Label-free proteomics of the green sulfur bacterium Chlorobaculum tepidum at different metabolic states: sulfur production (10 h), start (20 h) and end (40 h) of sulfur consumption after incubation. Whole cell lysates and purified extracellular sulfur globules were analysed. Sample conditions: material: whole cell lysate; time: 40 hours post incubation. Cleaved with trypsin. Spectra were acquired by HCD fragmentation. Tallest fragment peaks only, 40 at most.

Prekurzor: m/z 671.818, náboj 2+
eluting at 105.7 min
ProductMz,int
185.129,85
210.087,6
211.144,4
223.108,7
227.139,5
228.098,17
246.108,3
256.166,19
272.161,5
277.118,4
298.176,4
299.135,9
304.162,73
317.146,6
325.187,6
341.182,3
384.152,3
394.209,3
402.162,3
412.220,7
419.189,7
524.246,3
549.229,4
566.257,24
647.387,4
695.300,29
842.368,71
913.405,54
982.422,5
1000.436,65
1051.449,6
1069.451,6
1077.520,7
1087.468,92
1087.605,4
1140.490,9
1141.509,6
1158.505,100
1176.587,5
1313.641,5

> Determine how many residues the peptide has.
12 residues in total.

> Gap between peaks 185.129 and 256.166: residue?
gap=71.037; residue=alanine (A); residue mass=71.037

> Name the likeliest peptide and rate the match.
- ALASSAFEFDER, probability 99%

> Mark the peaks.
y_10	1158.505
y_9	1087.468
b_2	185.129
y_2	304.162
y_6	842.368
y_8	1000.436
y_7	913.405
y_5	695.300
y_4	566.257
b_3	256.166
internal-ASS-H2O	228.098
y_10-H2O	1140.490
b_5-H2O	412.220
y_3	419.189
y_9-H2O	1069.451
b_4-H2O	325.187
internal-ASSA	317.146
y_8-H2O	982.422
internal-LAS	272.161
internal-FE	277.118
y_4-NH3	549.229
y_3-NH3	402.162
internal-ASS	246.108

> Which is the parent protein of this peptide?
Transcriptional regulator, putative (CT0903, Q8KDZ1), residues 75 to 86.